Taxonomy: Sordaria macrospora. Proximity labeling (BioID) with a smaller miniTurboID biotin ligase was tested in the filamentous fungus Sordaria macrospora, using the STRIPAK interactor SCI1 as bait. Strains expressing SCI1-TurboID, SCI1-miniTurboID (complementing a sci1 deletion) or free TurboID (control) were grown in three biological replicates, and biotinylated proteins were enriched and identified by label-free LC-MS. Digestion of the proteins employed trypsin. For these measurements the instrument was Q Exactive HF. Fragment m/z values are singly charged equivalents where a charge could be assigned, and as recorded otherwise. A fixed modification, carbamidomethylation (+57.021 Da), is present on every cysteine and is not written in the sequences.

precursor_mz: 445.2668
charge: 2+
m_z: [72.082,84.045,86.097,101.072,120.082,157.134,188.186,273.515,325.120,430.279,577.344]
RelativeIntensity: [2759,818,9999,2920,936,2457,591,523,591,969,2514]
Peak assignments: 430.279 [y_4], 577.344 [y_5 +F], 157.134 [a_2], 72.082 [immonium V], 84.045 [immonium Q-NH3], 86.097 [immonium L/I], 101.072 [immonium Q], 120.082 [immonium F]
Match: LAQFVVGR
Probability correct: 70%
Also possible: something else (prob. 30%)
Precursor neutral mass: 888.519 Da